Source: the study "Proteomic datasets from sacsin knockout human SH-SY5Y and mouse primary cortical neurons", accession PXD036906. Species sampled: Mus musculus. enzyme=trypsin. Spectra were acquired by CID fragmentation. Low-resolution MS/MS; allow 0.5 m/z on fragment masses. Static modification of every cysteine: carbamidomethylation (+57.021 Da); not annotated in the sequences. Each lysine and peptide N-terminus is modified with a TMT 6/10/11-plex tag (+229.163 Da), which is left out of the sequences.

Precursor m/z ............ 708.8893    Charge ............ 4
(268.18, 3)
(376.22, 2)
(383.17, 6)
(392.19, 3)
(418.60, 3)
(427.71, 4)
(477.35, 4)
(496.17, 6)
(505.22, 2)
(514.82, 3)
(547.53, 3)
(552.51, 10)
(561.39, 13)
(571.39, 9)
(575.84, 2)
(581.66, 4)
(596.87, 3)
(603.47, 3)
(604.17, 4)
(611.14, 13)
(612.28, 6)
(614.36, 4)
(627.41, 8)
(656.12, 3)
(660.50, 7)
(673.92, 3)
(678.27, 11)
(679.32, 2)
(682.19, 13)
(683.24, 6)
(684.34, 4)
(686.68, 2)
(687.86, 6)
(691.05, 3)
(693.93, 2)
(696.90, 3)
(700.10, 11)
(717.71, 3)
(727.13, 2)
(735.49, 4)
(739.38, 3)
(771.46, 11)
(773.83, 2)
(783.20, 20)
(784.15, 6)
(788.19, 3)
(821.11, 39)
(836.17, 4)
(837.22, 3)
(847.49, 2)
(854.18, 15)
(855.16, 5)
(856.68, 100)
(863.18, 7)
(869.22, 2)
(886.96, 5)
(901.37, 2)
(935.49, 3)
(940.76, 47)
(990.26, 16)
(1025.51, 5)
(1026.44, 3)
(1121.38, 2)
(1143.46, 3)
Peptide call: TLVALFTDHQWVAPAVATADLHAR - very strong, 99%
Modified residues: only the fixed ones
Chemical formula: C127[13C]4H203N34[15N]O35
Error: -0.2 ppm
Explained intensity: 66%
Bonds covered: 10 of 23
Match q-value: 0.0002
Measured neutral mass: 2831.528 Da
Order taken from the database: T1-Q10, P14-A15, L21-R24
Assigned peaks: 496.17 [y4]; 561.39 [y11^2]; 611.14 [y5]; 612.28 [y5 iso1]; 678.27 [b10^2]; 682.19 [y6]; 683.24 [y6 iso1]; 739.38 [y14^2]; 771.46 [b11^2]; 783.20 [y7]; 784.15 [y7 iso1]; 821.11 [b12^2]; 854.18 [y8]; 855.16 [y8 iso1]; 856.68 [b13^2]; 940.76 [b15^2]; 990.26 [b16^2]; 1025.51 [b17^2]; 1121.38 [y11]